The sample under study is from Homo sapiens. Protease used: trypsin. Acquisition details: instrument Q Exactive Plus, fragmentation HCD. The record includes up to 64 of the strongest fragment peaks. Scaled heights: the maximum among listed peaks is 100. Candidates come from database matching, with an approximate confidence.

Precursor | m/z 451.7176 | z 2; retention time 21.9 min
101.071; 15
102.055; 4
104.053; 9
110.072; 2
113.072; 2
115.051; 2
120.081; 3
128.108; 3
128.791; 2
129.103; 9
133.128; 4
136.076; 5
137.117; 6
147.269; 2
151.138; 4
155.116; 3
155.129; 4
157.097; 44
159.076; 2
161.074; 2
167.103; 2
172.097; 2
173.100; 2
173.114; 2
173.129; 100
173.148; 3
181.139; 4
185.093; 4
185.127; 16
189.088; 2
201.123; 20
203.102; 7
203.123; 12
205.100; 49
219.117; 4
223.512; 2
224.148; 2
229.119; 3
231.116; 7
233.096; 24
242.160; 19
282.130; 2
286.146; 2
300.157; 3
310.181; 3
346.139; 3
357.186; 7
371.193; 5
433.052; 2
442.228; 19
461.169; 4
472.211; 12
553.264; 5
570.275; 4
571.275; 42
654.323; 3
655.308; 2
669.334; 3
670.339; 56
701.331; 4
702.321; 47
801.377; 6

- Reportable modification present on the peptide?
  Yes, the following: a heavy SILAC label on R8.

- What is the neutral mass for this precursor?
  901.421 Da, where the mass equals 2 times (m/z − 1.00728).

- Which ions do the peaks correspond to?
    185.127 y1 +R(+10.01)
  300.157 y2 +D
  371.193 y3 +A
  442.228 y4 +A
  571.275 y5 +E
  670.339 y6 +V
  801.377 y7 +M
  233.096 b2 +TM
  553.264 y5-H2O
  205.100 a2
  102.055 Imm-E
  104.053 Imm-M

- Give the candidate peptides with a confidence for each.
  TMVEAADR(+10.01)
Estimated probability: 99%

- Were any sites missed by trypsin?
  Missed cleavages: none.

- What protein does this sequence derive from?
  CAP-Gly domain-containing linker protein 1 (CLIP1, P30622), residues 415 to 422.

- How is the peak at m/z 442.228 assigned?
  At m/z 442.228: y4, corresponding to the last 4 residues (AADR), charge 1+.